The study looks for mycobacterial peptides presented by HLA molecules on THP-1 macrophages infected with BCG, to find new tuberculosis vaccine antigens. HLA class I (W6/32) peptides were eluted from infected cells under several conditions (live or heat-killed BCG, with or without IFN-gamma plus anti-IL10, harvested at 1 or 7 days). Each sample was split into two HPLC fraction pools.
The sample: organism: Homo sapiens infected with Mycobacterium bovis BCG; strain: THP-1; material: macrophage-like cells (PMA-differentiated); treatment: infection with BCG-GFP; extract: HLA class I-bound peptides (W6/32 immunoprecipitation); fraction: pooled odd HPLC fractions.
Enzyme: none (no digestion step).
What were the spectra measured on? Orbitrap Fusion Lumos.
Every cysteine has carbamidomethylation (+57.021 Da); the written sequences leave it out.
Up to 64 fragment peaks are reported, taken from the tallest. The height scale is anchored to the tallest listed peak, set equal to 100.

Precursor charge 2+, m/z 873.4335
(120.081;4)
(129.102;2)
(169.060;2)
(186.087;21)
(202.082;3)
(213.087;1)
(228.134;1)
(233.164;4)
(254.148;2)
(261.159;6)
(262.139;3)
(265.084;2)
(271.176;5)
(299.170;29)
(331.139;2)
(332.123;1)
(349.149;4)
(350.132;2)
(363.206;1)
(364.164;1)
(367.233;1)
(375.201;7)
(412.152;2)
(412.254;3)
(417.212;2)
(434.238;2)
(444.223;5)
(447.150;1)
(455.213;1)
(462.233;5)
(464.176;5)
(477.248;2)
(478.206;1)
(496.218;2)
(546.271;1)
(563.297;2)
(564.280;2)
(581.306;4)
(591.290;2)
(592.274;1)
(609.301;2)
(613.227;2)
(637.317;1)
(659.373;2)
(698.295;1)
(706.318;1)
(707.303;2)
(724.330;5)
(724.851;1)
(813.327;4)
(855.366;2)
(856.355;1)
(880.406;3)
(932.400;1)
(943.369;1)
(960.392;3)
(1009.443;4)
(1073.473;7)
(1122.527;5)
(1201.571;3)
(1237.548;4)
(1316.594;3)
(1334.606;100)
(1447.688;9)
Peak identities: y2 262.139, y5 637.317, y7 880.406, y8 1009.443, y9 1122.527, y10 1237.548, y11 1334.606, y12 1447.688, b2 186.087, b3 299.170, b4 412.254, y8-H2O^2 496.218, y11-H2O 1316.594, b2-NH3 169.060, a3 271.176, internal PD 213.087, internal NI 228.134, internal FI-CO 233.164, internal FI 261.159, internal PDIE 455.213, internal PDIENE 698.295, immonium F 120.081
Sequence: ANILPDIENEDFIKD
Conf.: near certain
Other contenders: -
Chemical formula: C77H120N18O28 | Monoisotopic mass: 1744.8519 Da | Bond coverage: 9 of 14 | Precursor neutral mass: 1744.852 Da